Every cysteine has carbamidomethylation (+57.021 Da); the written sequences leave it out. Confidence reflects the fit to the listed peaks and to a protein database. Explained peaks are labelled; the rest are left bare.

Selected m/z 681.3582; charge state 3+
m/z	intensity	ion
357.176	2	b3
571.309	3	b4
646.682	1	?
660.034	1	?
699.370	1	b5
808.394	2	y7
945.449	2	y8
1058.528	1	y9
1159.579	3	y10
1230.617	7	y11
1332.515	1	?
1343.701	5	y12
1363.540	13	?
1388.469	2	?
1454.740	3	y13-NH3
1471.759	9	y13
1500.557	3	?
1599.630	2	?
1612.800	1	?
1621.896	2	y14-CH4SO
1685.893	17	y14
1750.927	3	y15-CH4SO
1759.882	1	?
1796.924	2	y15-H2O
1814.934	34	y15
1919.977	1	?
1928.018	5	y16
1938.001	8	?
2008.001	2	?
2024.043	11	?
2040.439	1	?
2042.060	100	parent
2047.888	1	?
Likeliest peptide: NLEK[hydroxyisobutyryl]QIATLHAQVTDM[Oxidation]K
Est. probability: 90%
PTMs: hydroxyisobutyrylation on K4 and oxidation on M16 | Calculated monoisotopic mass: 2041.0514 Da | Mass error: +0.7 ppm | Organism: Mus musculus | Observed mass: 2041.053 Da | Order not fixed by the main ion series: A11-K17

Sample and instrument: Source organism: Mus musculus. Recorded for this sample: material: kidney. Enzyme: trypsin. Note that the instrument was timsTOF Pro. These are deconvoluted peaks, so an ion of higher charge, the precursor included, can appear at its 1+ m/z.